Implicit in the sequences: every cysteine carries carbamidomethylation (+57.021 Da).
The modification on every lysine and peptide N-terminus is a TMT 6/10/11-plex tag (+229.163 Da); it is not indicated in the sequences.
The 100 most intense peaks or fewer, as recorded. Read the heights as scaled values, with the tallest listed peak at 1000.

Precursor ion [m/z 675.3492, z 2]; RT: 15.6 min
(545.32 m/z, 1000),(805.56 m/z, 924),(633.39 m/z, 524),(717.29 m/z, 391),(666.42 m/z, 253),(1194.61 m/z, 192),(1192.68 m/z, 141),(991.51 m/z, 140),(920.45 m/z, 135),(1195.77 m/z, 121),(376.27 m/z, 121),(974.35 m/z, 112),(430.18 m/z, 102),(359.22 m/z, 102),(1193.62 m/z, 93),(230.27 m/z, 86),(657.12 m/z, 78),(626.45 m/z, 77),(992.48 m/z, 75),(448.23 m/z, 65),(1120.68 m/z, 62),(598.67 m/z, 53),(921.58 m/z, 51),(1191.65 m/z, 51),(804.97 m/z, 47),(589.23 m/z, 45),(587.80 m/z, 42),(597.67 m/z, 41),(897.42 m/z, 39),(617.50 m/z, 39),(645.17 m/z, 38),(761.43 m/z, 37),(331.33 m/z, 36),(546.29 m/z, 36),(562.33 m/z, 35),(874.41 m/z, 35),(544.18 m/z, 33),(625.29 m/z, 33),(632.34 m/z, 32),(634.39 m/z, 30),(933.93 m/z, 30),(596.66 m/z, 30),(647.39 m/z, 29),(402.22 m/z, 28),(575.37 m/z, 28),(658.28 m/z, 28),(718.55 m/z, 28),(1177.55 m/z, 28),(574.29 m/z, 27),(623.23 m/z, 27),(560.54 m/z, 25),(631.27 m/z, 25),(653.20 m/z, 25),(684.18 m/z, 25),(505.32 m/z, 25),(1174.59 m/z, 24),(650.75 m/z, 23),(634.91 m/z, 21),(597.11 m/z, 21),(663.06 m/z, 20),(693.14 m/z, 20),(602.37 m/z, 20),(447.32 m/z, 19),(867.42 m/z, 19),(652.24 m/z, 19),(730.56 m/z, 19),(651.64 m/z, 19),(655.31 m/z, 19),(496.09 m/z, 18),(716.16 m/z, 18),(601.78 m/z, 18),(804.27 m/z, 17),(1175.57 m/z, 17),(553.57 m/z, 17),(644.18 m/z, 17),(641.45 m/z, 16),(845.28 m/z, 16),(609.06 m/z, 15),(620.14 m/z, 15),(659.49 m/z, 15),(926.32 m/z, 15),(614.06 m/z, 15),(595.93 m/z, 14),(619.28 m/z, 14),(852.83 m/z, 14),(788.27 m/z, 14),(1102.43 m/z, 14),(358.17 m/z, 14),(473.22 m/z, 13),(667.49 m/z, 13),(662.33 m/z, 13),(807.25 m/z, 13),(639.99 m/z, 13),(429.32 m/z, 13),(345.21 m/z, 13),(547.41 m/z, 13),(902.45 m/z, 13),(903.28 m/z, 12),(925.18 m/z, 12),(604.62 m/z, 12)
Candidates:
* EAN[+0.9840]GDAGEK: secure
Molecular formula: C50[13C]8H94N12[15N]2O22; Monoisotopic mass: 1348.6876 Da; Error: -2.8 ppm; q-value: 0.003; Source protein: Nucleolar RNA helicase 2 (Ddx21, Q9JIK5); Measured neutral mass: 1348.684 Da
Annotated peaks:
a1	331.33
b1	359.22
y1	376.27
a2	402.22
b2	430.18
y2	505.32
b3	545.32
b3+i	546.29
y3	562.33
a4	574.29
y4	633.39
y4+i	634.39
precursor-18(2+)	666.42
b5	717.29
y6	805.56
y7	920.45
y7+i	921.58
b8	974.35
y8	991.51
y8+i	992.48

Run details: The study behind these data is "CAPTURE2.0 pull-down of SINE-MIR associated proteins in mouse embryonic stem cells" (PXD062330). The sample analysed here came from Mus musculus. Sample conditions: strain: embryonic stem cells; material: cells; extract: CAPTURE2.0 biotin pull-down (biotinylated dCas9 with MIR-targeting sgRNAs). Protease for the digest: trypsin. Spectra were recorded on Orbitrap Eclipse using CID fragmentation. Fragments were measured at unit resolution, so match them within 0.5 m/z.